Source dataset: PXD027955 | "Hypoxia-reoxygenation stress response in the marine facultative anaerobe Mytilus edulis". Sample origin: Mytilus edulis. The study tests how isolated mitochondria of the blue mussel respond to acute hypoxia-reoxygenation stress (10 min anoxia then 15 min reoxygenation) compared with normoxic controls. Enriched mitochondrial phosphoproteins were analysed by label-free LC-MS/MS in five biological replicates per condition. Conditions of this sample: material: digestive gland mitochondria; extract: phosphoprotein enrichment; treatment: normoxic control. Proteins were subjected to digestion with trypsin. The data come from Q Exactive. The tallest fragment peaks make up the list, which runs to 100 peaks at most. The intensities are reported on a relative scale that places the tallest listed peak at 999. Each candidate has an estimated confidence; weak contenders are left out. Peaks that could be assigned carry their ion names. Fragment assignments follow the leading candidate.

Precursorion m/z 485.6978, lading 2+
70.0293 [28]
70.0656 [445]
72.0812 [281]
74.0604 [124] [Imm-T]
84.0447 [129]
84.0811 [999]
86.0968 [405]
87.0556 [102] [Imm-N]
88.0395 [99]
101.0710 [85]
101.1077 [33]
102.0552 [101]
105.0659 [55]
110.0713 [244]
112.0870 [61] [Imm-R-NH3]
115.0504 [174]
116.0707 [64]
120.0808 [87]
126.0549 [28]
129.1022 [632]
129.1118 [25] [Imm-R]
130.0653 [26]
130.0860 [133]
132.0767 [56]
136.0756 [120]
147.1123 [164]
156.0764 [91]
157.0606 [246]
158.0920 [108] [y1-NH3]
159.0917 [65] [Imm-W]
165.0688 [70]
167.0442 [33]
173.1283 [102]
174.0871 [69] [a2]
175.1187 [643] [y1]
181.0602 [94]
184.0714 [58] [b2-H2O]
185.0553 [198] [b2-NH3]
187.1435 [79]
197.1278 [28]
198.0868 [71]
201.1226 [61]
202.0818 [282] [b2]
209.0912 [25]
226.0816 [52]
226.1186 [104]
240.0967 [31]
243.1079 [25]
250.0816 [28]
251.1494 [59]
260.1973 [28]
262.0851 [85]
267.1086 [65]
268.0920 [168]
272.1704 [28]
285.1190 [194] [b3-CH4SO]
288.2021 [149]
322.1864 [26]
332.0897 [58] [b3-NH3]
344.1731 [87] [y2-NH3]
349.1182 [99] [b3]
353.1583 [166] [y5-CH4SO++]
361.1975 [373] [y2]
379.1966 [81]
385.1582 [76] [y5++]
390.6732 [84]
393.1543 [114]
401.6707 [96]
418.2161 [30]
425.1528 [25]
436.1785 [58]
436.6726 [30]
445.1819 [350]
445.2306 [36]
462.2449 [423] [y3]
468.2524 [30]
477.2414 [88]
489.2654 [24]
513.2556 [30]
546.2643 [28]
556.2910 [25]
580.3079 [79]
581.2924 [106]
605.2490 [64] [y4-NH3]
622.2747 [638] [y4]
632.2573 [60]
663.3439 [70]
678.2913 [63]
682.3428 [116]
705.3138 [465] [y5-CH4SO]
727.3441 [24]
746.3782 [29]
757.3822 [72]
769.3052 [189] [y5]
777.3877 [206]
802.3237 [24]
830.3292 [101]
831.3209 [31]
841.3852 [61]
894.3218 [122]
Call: SNM[+15.9949]C[+57.0215]TWR
Match probability: 0.99
Mods: oxidation on M3 and carbamidomethylation on C4
Elemental formula: C38H59N13O13S2
Error: +1.4 ppm
Share of listed intensity explained: 35%
Protein: Guanylate cyclase (MEDL_20073, A0A8S3RGD5)
Precursor neutral mass: 969.381 Da
Order not shown by the fragments: S1-N2